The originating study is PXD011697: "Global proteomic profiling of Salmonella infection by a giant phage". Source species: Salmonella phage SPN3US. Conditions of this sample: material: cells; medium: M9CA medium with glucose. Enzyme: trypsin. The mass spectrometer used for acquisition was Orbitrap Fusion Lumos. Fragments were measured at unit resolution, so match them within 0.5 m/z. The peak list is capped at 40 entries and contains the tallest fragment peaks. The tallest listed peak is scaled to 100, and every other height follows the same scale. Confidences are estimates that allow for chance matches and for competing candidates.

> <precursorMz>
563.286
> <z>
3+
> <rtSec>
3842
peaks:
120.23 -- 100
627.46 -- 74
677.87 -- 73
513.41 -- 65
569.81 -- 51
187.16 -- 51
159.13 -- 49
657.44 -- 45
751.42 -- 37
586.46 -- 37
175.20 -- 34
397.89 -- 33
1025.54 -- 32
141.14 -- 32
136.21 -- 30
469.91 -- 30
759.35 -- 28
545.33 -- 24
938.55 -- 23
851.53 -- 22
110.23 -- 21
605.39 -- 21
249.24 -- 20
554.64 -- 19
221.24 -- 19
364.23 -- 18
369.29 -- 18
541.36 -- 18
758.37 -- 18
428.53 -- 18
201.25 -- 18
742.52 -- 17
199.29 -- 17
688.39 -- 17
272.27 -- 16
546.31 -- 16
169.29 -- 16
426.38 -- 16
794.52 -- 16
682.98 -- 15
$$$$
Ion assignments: y1+ +R = 175.20, y3++ +LL = 201.25, y5+ +GQ = 586.46, y6+ +A = 657.44, y7+ +H = 794.52, y7++ = 397.89, y8+ +G = 851.53, y8++ = 426.38, y9+ +S = 938.55, y9++ = 469.91, y10+ +S = 1025.54, y10++ = 513.41, y11++ +L = 569.81, y12++ +D = 627.46, y13++ +T = 677.87, y14++ +F = 751.42, b2+ +GE = 187.16, y14-H2O++ = 742.52, a2+ = 159.13, immonium H = 110.23, immonium F = 120.23
Peptide: GEFTDLSSGHAGQLLR
Conf.: confident
Mods: none
Monoisotopic mass: 1686.8325 Da
Explained intensity: 69%
Bonds covered: 12 of 15
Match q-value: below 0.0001
Stretches of unproven order: G1-E2, G12-Q13